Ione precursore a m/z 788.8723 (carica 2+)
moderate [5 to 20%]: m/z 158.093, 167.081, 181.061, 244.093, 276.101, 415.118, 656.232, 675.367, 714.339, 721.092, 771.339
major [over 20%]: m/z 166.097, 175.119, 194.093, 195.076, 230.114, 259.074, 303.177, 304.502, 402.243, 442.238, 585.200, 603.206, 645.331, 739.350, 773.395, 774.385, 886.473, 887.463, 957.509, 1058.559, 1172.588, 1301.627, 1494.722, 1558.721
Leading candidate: QM(ox)ENTALQNEVQR (confidence 99%)
Mods: oxidation on M2; Molecular formula: C62H105N21O25S; Matched intensity: 54%; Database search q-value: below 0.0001; Protein match: Thyroid receptor-interacting protein 11 (TRIP11, Q15643); Protein positions: 1557-1569; Measured neutral mass: 1575.730 Da; Stretches of unproven order: Q1-M2, N9-E10
Assigned peaks: 158.093 = y1-NH3, 175.119 = y1, 244.093 = internal EN, 259.074 = b2-NH3, 276.101 = b2, 303.177 = y2, 402.243 = y3, 603.206 = b5-NH3, 645.331 = y5, 773.395 = y6, 886.473 = y7, 957.509 = y8, 1058.559 = y9, 1172.588 = y10, 1301.627 = y11

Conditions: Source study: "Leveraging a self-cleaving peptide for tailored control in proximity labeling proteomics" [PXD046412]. Sample: Homo sapiens. Sample details: material: cells; extract: streptavidin pull-down of biotinylated proteins. Proteins were subjected to digestion with trypsin. Which instrument? Q Exactive HF. The software merged each recognised isotope cluster into one peak at charge 1.